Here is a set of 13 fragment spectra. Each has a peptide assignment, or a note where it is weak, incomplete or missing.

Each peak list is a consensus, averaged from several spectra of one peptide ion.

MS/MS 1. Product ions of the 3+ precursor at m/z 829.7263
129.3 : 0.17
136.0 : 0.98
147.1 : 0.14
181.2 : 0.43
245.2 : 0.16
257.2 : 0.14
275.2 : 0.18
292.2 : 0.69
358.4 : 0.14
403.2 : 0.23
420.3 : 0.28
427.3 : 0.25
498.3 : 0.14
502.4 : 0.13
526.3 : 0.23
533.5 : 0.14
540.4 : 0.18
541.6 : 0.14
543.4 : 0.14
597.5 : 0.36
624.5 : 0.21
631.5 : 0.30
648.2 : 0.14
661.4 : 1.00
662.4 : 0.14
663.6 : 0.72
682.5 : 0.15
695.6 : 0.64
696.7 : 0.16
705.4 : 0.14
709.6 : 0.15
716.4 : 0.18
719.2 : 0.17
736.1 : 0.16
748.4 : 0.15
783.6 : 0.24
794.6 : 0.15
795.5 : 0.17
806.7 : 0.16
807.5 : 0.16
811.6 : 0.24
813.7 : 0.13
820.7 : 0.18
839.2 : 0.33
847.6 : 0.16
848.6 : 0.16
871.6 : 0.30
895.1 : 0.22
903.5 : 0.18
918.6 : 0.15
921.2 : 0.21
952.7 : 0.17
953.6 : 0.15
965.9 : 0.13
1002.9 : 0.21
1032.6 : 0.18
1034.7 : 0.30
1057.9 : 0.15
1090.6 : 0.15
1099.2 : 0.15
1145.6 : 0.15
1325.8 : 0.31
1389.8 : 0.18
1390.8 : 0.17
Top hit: YQQYVESAEPM(+15.99)LNASVPNM(+15.99)RK - confident
Calculated mass: 2486.1570 Da
Ions assigned: imm(Y) = 136.0, y1 = 147.1, b2-NH3 = 275.2, b2 = 292.2, b3 = 420.3, y5 = 661.4, y5 13C = 662.4, b5 = 682.5, y12²⁺ = 695.6, y14²⁺ = 795.5, y15²⁺ = 839.2, y7 = 847.6, y16²⁺ = 903.5, y8 = 918.6, y9 = 1032.6, y18²⁺ = 1034.7, y10 = 1145.6, y12 = 1389.8, y12 13C = 1390.8

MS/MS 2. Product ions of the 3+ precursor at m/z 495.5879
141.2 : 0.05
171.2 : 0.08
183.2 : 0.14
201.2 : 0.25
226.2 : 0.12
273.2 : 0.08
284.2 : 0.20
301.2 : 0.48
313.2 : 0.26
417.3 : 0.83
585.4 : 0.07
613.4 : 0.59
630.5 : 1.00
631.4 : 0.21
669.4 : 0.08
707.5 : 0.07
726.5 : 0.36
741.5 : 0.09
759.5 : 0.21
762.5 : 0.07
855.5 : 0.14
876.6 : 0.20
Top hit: YHPTNLENVIER - fairly confident
Calculated mass: 1483.7419 Da
Ions assigned: a2 = 273.2, b2-NH3 = 284.2, b2 = 301.2, y3 = 417.3, a5 = 585.4, b5 = 613.4, y5 = 630.5, y5 13C = 631.4, b6 = 726.5, y6-H2O = 741.5, y6 = 759.5, b7 = 855.5

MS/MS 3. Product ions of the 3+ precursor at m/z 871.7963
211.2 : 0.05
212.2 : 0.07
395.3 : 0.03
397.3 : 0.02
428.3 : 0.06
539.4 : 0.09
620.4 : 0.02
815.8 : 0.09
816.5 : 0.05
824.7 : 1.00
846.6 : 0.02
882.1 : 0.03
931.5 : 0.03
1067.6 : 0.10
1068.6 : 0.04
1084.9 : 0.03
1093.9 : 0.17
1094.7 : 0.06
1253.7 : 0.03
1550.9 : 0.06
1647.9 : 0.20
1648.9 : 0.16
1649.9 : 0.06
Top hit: VVQTPLSQLPPLSSVHQQANDAQR - tentative
Ions assigned: b4 = 428.3, b6-H2O = 620.4, y15-H2O²⁺ = 815.8, y15²⁺ = 824.7, y9 = 1067.6, y9 13C = 1068.6, y20²⁺ = 1093.9, y11 = 1253.7, y14 = 1550.9, y15 = 1647.9, y15 13C = 1648.9

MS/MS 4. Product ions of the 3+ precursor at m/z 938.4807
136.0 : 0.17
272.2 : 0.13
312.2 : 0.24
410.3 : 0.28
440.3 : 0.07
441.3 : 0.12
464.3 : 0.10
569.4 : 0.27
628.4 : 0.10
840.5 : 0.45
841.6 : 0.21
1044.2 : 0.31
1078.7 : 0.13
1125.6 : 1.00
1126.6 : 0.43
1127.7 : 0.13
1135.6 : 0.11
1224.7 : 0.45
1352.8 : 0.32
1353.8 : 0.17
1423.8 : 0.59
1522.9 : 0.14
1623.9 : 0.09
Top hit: VTLAAALSSSDSSTVAQVGEVSALQEHR - fairly confident
Calculated mass: 2812.4203 Da
Ions assigned: y2 = 312.2, y3 = 441.3, y4 = 569.4, y7 = 840.5, y7 13C = 841.6, y20²⁺ = 1044.2, y21-H2O²⁺ = 1078.7, y10 = 1125.6, y10 13C = 1126.6, y11 = 1224.7, y12 = 1352.8, y12 13C = 1353.8, y13 = 1423.8, y14 = 1522.9, y15 = 1623.9

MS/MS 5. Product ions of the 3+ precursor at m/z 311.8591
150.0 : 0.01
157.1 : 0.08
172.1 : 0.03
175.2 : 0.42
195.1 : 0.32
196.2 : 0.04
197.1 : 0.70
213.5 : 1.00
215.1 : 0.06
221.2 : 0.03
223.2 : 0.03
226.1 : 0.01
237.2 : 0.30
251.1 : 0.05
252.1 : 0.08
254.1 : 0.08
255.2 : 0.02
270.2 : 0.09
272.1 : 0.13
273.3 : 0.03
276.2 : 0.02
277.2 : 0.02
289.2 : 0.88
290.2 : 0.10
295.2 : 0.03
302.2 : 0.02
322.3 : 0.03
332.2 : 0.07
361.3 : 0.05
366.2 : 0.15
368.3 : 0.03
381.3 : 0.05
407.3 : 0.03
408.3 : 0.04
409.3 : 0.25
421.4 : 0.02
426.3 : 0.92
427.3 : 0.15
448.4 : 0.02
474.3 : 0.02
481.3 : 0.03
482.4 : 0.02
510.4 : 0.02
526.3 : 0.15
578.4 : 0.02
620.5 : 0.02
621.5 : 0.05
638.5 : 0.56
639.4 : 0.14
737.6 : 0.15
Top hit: VPVLVHGGR - confident
Calculated mass: 932.5556 Da
Ions assigned: y1-H2O = 157.1, y1 = 175.2, b2 = 197.1, y4²⁺ or y6³⁺ = 213.5, y2-NH3 = 215.1, y3-NH3 = 272.1, y3 = 289.2, b4 = 409.3, y4 = 426.3, y4 13C = 427.3, y6 = 638.5, y6 13C = 639.4, y7 = 737.6

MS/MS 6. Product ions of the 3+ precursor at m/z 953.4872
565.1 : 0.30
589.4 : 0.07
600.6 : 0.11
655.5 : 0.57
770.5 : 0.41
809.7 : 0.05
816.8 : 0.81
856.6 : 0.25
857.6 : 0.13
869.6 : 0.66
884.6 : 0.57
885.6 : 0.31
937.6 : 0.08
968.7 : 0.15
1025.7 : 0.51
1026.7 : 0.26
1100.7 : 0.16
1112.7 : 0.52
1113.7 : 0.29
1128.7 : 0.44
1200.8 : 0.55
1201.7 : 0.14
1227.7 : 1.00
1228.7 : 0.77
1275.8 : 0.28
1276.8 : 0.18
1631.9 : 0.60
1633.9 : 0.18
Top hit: YQERPPLPFVPGSDYSGVVDAVGPGVR - fairly confident
Calculated mass: 2857.4399 Da
Ions assigned: b9²⁺ = 565.1, y7 = 655.5, y8 = 770.5, y17²⁺ = 816.8, a7 or y25³⁺ = 856.6, y9 = 869.6, b7 = 884.6, b7 13C = 885.6, y10 = 968.7, y11 = 1025.7, y11 13C = 1026.7, a9 = 1100.7, y12 = 1112.7, y12 13C = 1113.7, b9 = 1128.7, b10 = 1227.7, b10 13C = 1228.7, y13 = 1275.8, y13 13C = 1276.8, y17 = 1631.9

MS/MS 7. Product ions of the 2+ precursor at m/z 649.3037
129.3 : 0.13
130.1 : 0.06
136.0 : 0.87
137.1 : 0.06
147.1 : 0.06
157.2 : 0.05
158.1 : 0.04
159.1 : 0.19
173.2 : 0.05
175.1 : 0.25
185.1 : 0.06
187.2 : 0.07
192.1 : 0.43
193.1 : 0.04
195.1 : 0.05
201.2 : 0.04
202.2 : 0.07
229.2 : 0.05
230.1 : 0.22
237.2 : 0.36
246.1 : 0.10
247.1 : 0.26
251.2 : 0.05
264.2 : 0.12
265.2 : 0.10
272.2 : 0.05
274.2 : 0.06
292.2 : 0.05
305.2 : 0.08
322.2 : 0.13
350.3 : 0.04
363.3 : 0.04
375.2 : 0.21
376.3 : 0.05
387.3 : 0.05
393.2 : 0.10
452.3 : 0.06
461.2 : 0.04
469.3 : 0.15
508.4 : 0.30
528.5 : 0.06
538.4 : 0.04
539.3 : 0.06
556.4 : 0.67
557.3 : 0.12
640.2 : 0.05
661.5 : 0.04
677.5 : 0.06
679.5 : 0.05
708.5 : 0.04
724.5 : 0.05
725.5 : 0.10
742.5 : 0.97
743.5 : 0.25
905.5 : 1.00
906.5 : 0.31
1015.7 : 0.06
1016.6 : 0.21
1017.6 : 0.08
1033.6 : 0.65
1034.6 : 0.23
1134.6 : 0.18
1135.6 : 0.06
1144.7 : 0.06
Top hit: YTQYWSFFR - confident
Calculated mass: 1296.5928 Da
Ions assigned: y1-H2O = 157.2, imm(W) = 159.1, y1 = 175.1, a2 = 237.2, b2-H2O = 247.1, b2 = 265.2, y2-NH3 = 305.2, y2 = 322.2, b3-H2O = 375.2, b3 = 393.2, y3-NH3 = 452.3, y3 = 469.3, y7-H2O²⁺ = 508.4, y4 = 556.4, y4 13C = 557.3, b5-NH3 or y5-NH3 = 725.5, y5 = 742.5, y5 13C = 743.5, y6 = 905.5, y6 13C = 906.5, y7-NH3 = 1016.6, y7-NH3 13C = 1017.6, y7 = 1033.6, y7 13C = 1034.6, y8 = 1134.6, y8 13C = 1135.6

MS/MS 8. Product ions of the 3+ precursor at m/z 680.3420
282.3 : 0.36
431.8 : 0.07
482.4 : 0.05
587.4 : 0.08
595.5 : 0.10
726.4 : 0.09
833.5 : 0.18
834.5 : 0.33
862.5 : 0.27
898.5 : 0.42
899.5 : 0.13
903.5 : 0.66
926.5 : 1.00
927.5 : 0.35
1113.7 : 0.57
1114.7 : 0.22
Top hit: YRTM(+15.99)ASTVPLAVEGEPSSK - tentative
Ions assigned: y6-NH3 = 587.4, b11-H2O²⁺ = 595.5, b6 = 726.4, a8 = 898.5, y9 or b17²⁺ = 903.5, b8 = 926.5, b8 13C = 927.5, y11 = 1113.7, y11 13C = 1114.7

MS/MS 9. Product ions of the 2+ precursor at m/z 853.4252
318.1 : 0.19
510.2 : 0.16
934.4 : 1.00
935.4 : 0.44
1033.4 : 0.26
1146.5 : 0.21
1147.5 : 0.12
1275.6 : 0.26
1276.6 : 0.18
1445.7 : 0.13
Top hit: YPGIELVPEEEFQR - fairly confident
Calculated mass: 1704.8359 Da
Ions assigned: b3 = 318.1, y7 = 934.4, y7 13C = 935.4, y8 = 1033.4, y9 = 1146.5, y9 13C = 1147.5, y10 = 1275.6, y10 13C = 1276.6, y12 = 1445.7

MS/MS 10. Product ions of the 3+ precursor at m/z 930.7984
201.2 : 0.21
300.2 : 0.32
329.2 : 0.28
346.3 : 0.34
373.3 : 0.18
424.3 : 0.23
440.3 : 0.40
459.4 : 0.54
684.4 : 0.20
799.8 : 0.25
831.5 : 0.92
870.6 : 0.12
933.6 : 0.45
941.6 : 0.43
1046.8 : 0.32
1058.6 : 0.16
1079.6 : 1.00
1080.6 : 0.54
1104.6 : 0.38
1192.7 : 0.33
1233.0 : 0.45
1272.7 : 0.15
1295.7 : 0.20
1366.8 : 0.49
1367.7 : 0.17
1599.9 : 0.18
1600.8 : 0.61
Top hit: YYLLM(+15.99)NRPEVSDTLFTWADLQAK - fairly confident
Calculated mass: 2789.3735 Da
Ions assigned: y2-NH3 = 201.2, y3-NH3 = 329.2, y3 = 346.3, b3 = 440.3, y4 = 459.4, b13²⁺ = 799.8, y7 = 831.5, y22-H2O³⁺ = 870.6, y9 = 1079.6, y9 13C = 1080.6, y10 = 1192.7, y21²⁺ = 1233.0, b10 = 1295.7

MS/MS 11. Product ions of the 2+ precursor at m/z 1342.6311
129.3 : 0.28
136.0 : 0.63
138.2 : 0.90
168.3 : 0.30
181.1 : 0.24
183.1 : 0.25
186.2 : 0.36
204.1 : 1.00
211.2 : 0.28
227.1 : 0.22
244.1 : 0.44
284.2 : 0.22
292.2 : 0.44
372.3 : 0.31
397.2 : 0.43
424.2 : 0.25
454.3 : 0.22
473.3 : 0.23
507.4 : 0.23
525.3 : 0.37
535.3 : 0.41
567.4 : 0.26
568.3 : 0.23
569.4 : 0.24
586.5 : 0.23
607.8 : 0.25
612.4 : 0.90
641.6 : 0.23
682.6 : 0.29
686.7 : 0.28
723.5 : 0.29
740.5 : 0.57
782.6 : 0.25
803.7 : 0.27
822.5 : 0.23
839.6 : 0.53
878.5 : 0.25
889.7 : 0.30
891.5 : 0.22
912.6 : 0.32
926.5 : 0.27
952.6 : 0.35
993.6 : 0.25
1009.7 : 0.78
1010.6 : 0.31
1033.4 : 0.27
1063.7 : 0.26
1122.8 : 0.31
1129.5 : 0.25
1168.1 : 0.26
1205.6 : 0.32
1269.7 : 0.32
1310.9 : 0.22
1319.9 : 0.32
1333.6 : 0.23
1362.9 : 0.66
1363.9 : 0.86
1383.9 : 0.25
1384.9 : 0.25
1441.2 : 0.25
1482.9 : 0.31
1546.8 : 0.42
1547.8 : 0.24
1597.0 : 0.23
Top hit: YQDQVDEFLYNM(+15.99)LGLVQSQYSK - confident
Calculated mass: 2683.2476 Da
Ions assigned: b2 = 292.2, y3 = 397.2, y4-H2O or a4 = 507.4, y4 = 525.3, b4 = 535.3, y5 = 612.4, y6-NH3 = 723.5, y6 = 740.5, y7-NH3 = 822.5, y7 = 839.6, b7 = 878.5, y8 = 952.6, y9 = 1009.7, y9 13C = 1010.6, y10 = 1122.8, y11 = 1269.7, prec-H2O²⁺ = 1333.6, y12 = 1383.9, y12 13C = 1384.9, y13 = 1546.8, y13 13C = 1547.8

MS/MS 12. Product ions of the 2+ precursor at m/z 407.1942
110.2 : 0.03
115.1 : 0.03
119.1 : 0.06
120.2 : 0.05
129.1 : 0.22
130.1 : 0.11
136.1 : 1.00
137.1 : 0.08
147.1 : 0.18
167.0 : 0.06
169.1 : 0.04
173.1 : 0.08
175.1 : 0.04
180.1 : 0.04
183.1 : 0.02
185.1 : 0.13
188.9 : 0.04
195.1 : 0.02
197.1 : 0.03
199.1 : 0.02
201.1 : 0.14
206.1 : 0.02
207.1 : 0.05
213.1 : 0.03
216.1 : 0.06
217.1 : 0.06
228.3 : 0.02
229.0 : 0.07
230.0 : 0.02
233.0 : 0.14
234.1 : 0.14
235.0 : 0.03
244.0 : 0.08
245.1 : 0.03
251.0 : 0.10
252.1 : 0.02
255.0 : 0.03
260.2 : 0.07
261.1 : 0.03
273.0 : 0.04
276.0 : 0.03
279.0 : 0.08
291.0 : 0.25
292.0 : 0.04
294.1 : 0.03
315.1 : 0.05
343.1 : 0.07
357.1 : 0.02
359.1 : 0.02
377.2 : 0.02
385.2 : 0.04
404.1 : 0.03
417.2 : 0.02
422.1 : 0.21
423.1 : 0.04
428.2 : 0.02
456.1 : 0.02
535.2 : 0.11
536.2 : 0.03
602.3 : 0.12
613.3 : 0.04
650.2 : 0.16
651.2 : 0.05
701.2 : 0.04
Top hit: YDIMGSK - confident
Calculated mass: 812.3738 Da
Ions assigned: y1 = 147.1, y2-H2O = 216.1, y2-NH3 = 217.1, y2 = 234.1, a2 = 251.0, b2 = 279.0, y3 = 291.0, y4-H2O = 404.1, y4 = 422.1, y4 13C = 423.1, y5 = 535.2, y5 13C = 536.2, y6 = 650.2, y6 13C = 651.2

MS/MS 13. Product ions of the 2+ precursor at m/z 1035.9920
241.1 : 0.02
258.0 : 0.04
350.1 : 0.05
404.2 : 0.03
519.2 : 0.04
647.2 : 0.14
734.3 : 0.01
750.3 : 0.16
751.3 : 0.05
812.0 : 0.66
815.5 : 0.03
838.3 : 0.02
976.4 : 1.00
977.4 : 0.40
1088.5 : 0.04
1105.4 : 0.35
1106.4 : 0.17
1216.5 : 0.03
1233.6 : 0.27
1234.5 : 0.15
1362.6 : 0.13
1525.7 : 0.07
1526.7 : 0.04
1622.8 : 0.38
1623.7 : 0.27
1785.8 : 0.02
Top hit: VSVYPYEKEPENPNSYR - confident
Calculated mass: 2069.9694 Da
Ions assigned: a3 = 258.0, y6 = 750.3, y6 13C = 751.3, y13²⁺ = 812.0, b7 = 838.3, y8 = 976.4, y8 13C = 977.4, y9-NH3 = 1088.5, y9 = 1105.4, y9 13C = 1106.4, y10-NH3 = 1216.5, y10 = 1233.6, y10 13C = 1234.5, y11 = 1362.6, y12 = 1525.7, y12 13C = 1526.7, y13 = 1622.8, y13 13C = 1623.7, y14 = 1785.8

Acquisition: Organism: Zea mays. Fragmentation mode: HCD. Expect fragment mass errors of up to 0.5 m/z.